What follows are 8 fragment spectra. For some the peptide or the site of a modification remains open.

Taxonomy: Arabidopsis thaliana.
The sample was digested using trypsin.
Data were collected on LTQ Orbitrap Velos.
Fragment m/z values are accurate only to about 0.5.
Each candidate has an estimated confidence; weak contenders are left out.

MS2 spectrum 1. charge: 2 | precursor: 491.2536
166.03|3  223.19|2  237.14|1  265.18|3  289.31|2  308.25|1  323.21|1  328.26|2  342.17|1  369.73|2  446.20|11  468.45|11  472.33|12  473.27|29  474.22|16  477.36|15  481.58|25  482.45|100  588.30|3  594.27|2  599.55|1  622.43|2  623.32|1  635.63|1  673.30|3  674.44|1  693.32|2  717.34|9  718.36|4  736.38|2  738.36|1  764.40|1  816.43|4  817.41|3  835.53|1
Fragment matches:
588.30,y6
717.34,y7 +E
816.43,y8 +V
166.03,b1 +[Formyl]-H
265.18,b2 +V
594.27,b5 +EEA
693.32,b6 +V
764.40,b7 +A
482.45,p-18(2+)
718.36,y7 isotope
Assignment: [Formyl]-HVEEAVAAK (75%) or something else (25%)
Measured neutral mass: 980.493 Da

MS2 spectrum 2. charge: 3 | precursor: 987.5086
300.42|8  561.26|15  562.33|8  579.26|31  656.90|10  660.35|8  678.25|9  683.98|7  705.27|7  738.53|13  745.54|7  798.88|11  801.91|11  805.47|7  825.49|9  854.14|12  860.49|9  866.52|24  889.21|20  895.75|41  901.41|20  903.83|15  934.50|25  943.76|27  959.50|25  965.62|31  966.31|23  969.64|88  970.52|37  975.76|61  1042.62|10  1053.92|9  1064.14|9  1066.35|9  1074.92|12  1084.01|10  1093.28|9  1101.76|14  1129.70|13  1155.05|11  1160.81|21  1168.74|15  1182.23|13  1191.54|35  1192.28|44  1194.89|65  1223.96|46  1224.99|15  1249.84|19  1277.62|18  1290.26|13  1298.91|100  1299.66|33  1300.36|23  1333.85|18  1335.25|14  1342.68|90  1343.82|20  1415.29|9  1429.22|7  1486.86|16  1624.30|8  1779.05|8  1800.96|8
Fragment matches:
579.26,y5
678.25,y6 +V
934.50,y8 +QQ
1160.81,y10 +LL
738.53,y12(2+) +WE
1800.96,b14
1191.54,b19(2+)
1299.66,b21(2+) +DT
561.26,y5-18
660.35,y6-18
969.64,b8-18
860.49,a7
959.50,a8
970.52,b8-18 isotope
Assignment: FLEQQNQVLQT[Formyl]KWELLQQVDTSTR (15%) or [Formyl]-FLEQQNQVLQTKWELLQQVDTSTR (15%) or FLEQQNQVLQTK[Formyl]WELLQQVDTSTR (10%) or something else (60%)
The doubt is over which residue is modified.
Measured neutral mass: 2959.504 Da

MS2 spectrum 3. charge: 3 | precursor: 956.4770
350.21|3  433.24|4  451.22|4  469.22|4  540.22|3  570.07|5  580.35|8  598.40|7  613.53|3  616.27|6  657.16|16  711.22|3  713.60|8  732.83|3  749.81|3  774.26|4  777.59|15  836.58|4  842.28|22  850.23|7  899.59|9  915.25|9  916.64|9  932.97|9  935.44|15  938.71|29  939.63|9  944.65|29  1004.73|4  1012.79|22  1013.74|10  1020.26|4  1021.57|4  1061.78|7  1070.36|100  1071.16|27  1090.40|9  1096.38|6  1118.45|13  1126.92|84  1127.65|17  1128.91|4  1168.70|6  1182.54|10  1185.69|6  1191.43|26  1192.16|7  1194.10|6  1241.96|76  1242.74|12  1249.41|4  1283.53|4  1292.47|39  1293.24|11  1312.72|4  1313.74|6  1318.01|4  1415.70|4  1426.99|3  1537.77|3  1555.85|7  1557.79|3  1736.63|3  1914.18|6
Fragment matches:
570.07,y9(2+)
1312.72,y11 +SS
657.16,y11(2+)
713.60,y12(2+) +I
777.59,y13(2+) +Q
842.28,y14(2+) +E
1012.79,y17(2+) +NNI
1070.36,y18(2+) +D
1126.92,y19(2+) +I
1191.43,y20(2+) +E
1241.96,y21(2+) +T
1292.47,y22(2+) +T
899.59,y23(3+) +L
616.27,b5
1185.69,b10
1555.85,b13 +EQI
469.22,b4-18
598.40,b5-18
711.22,b6-18
1537.77,b13-18
1182.54,y20-17(2+) or y20-18(2+)
Assignment: [Acetyl]-ELTTEIDNNIEQISSYKSEITELR (85%) or something else (15%)
Chemical formula: C122H199N31O48
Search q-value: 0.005
Measured neutral mass: 2866.409 Da

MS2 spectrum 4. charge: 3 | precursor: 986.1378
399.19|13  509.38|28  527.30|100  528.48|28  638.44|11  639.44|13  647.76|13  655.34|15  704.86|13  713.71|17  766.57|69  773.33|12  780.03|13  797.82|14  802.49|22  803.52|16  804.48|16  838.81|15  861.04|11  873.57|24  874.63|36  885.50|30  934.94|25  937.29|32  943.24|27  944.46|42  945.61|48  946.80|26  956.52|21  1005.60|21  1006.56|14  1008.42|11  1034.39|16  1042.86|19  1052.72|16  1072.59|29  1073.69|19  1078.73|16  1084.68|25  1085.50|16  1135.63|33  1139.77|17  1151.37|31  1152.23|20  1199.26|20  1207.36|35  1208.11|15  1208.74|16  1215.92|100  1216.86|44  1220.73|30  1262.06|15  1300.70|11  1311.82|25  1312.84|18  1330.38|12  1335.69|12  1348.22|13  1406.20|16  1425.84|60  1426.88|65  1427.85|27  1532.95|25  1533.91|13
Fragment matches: no ion series assigned
Assignment: unidentified
Measured neutral mass: 2955.392 Da

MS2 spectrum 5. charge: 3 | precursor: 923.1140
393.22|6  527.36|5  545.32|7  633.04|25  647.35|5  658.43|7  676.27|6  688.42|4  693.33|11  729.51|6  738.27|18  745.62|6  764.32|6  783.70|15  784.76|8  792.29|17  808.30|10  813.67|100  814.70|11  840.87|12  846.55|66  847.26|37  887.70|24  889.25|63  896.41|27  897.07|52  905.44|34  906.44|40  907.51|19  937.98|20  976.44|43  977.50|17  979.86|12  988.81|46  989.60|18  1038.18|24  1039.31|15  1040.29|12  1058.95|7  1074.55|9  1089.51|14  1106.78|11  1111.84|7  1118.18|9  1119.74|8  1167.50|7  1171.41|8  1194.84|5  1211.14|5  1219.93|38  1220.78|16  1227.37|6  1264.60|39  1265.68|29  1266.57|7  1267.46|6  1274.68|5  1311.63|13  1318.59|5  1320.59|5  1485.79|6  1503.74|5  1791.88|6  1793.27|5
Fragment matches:
1167.50,y11
1264.60,y12 +P
633.04,y12(2+)
783.70,y15(2+) +TTV
1791.88,y17 +PE
896.41,y17(2+)
988.81,y19(2+) +AI
1038.18,y20(2+) +V
1106.78,y21(2+) +H
738.27,y21(3+)
1171.41,y22(2+) +E
1219.93,y23(2+) +P
813.67,y23(3+)
846.55,y24(3+) +V
693.33,b6
792.29,b7 +V
976.44,b9 +AI
1503.74,b14
676.27,y7-18
1485.79,b14-18
887.70,y17-18(2+) or y17-17(2+)
979.86,y19-18(2+) or y19-17(2+)
977.50,b9 isotope
1265.68,y12 isotope
Assignment: S[Formyl]DVPEHVAIPETTVPKEESTGTSSNK (20%) or [Formyl]-SDVPEHVAIPETTVPKEESTGTSSNK (15%) or something else (65%)
The doubt is over which residue is modified.
Measured neutral mass: 2766.320 Da

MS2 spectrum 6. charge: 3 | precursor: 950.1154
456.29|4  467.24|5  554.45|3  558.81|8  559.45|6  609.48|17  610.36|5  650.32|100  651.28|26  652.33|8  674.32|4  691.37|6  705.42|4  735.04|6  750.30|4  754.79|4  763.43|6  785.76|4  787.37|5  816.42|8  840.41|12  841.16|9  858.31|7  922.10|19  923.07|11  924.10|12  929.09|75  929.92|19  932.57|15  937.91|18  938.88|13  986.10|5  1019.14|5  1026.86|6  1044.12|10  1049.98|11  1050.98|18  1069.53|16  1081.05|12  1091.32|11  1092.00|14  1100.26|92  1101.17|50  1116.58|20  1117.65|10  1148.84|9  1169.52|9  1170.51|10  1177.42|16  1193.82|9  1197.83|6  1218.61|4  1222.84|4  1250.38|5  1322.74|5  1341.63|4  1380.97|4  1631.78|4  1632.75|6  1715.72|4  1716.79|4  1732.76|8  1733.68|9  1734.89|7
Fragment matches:
456.29,y4
650.32,y6 +PP
763.43,y7 +L
1116.58,y11
558.81,y11(2+)
609.48,y12(2+) +T
754.79,y14(2+) +QY
840.41,y16(2+) +GN
922.10,y17(2+) +Y
986.10,y18(2+) +Q
1049.98,y19(2+) +Q
750.30,b7
1169.52,b10 +QQY
735.04,b13(2+) +GNQ
1631.78,b14 +Y
816.42,b14(2+)
1732.76,b15 +T
1100.26,b20(2+)
1148.84,b21(2+) +P
1715.72,b15-17
1091.32,b20-18(2+)
651.28,y6 isotope
1117.65,y11 isotope
1716.79,b15-17 isotope
1733.68,b15 isotope
Assignment: DASNQSFQQYGNQYTPAGQLPPPPSR (90%)
Chemical formula: C124H182N36O42
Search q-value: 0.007
Measured neutral mass: 2847.324 Da
Peptide ends: one end was not made by the enzyme

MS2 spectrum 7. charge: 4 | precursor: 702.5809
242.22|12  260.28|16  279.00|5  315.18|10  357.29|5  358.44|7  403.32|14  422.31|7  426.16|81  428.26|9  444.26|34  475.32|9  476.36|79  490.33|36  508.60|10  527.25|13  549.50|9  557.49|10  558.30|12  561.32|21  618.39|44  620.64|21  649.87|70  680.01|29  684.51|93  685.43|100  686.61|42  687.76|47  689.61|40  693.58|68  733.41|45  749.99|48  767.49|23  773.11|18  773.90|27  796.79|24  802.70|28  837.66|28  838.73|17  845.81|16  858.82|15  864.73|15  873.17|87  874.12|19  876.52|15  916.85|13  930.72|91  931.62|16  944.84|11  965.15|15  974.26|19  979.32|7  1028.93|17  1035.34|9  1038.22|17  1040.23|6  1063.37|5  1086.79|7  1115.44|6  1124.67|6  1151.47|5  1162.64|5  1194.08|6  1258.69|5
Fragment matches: no ion series assigned
Assignment: none found
Measured neutral mass: 2806.294 Da

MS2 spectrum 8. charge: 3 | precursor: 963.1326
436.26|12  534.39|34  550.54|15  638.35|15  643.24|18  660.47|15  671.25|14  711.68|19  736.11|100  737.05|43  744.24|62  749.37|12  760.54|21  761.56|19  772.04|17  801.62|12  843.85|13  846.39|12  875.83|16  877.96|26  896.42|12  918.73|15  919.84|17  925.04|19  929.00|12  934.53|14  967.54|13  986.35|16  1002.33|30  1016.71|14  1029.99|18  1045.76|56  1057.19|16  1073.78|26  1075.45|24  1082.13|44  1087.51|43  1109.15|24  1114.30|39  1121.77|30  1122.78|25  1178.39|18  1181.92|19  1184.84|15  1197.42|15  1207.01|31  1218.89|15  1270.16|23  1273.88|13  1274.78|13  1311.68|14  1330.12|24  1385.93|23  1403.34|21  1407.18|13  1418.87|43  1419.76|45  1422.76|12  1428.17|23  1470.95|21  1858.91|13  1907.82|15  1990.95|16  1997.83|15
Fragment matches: no ion series assigned
Assignment: none found
Measured neutral mass: 2886.376 Da